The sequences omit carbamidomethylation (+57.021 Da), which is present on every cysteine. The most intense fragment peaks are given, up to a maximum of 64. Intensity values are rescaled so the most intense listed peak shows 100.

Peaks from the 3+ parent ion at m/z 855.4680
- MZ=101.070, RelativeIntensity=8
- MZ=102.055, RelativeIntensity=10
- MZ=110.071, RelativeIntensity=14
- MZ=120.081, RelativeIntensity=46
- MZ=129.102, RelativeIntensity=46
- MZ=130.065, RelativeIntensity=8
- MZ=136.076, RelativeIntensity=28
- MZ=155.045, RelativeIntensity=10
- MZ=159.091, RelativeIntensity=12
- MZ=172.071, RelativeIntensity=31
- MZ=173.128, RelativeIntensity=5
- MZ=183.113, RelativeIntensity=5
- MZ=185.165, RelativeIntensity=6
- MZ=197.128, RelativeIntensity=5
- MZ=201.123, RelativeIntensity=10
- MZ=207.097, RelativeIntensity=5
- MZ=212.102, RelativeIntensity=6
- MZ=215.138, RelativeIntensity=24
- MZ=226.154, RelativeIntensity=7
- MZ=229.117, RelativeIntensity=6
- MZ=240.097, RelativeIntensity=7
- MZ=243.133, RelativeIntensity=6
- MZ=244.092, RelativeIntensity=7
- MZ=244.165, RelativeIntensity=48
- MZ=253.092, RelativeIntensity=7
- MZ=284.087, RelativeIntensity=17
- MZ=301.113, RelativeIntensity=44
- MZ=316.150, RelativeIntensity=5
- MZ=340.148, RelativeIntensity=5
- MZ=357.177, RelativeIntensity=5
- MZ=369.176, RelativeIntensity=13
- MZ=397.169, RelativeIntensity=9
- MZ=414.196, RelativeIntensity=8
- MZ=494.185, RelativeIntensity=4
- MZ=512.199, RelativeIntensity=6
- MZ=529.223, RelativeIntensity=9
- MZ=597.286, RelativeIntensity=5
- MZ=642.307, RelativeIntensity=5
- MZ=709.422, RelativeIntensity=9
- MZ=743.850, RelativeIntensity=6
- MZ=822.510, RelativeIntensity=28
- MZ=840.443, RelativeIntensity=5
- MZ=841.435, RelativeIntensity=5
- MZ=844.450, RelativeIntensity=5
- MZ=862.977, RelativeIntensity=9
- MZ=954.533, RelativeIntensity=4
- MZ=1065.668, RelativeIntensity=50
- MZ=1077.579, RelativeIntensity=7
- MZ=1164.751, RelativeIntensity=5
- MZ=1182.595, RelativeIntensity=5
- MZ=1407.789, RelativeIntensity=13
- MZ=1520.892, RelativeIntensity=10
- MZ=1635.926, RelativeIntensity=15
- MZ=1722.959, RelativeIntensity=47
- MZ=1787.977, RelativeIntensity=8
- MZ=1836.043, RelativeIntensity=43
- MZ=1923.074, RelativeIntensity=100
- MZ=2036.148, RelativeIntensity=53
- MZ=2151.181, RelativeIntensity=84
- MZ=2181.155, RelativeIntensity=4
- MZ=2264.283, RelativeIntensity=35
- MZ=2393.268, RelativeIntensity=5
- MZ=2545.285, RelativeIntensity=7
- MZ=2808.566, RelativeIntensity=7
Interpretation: GNELDLSLSDLNEVPVKELAALPK
Assignment confidence: 0.99
Mods: none | Molecular formula: C113H190N28O39 | Calculated mass: 2563.3745 Da | Error: +3.0 ppm | Bond coverage: 11 of 23 | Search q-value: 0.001 | Observed mass: 2563.382 Da | Order not fixed by the main ion series: G1-N2, L11-V14, P15-L22, P23-K24
Assigned peaks:
1923.074: y18
2151.181: y20
2036.148: y19
1065.668: y10
244.165: y2
1722.959: y16
129.102: y1-H2O
301.113: b3
1836.043: y17
2264.283: y21
172.071: b2
215.138: int(EL-CO)
284.087: b3-NH3
1635.926: y15
102.055: E immonium
1520.892: y14
155.045: b2-NH3
201.123: int(LS)
529.223: b5
397.169: b4-NH3
414.196: b4
226.154: y2-H2O
244.092: int(NE)
512.199: b5-NH3
243.133: int(EL)
229.117: int(LD)
173.128: int(LS-CO)
316.150: int(DLS)
183.113: int(LS-H2O)
357.177: int(NEL)
642.307: b6
197.128: int(VP)

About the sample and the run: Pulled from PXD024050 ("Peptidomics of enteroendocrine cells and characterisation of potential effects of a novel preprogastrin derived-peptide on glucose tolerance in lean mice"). The sample is from Mus musculus. Peptidomics of mouse enteroendocrine cells (FACS-purified NeuroD1/YFP-positive cells), gastrointestinal tissue and primary intestinal culture supernatants to identify novel gut-derived peptides. Designs include regional comparison along the gut, basal versus forskolin/IBMX/glucose-stimulated secretion, and lean versus high fat diet-fed mice. Selected candidate peptides were then tested in vivo for effects on glucose tolerance. The peptides went into the measurement without being digested by a protease. Measurements were performed with Q Exactive as the instrument.